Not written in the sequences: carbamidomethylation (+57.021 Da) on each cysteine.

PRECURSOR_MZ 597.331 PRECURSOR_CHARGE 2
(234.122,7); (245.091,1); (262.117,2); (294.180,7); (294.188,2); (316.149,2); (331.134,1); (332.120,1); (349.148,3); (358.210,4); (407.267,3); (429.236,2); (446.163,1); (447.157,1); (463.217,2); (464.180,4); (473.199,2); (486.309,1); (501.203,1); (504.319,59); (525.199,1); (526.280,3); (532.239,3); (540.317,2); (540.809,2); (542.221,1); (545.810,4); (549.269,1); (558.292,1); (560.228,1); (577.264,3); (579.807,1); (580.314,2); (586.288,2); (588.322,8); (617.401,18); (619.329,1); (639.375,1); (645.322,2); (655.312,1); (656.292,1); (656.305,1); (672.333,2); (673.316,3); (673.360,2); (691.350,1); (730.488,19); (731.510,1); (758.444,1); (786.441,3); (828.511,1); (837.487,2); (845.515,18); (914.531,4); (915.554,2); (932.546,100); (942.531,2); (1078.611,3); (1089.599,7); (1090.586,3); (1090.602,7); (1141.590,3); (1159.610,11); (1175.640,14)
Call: NFSDLLPLFK - 99%
Share of listed intensity explained: 74%
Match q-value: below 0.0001
Taxon: Chryseobacterium nematophagum
Precursor neutral mass: 1192.647 Da
Stretches of unproven order: F9-K10
Assignments: a2 (234.122), b2-NH3 (245.091), b2 (262.117), y2 (294.180), internal-SDL (316.149), b3-NH3 (332.120), b3 (349.148), internal-PLF (358.210), y3 (407.267), internal-SDLL (429.236), b4-H2O (446.163), b4-NH3 (447.157), internal-FSDL (463.217), b4 (464.180), y4-H2O (486.309), y4 (504.319), y9++ (540.317), a5 (549.269), b5-NH3 (560.228), b5 (577.264), parent-H2O++ (588.322), y5 (617.401), b6-H2O (672.333), b6-NH3 (673.316), y6 (730.488), y7 (845.515), y8-H2O (914.531), y8 (932.546)

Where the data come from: The sample was prepared from Chryseobacterium nematophagum. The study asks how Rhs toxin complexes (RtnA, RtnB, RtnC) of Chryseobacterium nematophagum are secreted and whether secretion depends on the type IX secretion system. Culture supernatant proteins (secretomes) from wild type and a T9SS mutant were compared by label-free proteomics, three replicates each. Sample conditions: material: culture supernatant (secreted proteins); time: overnight culture; extract: TCA precipitation. Protease for the digest: trypsin. Source instrument: timsTOF HT.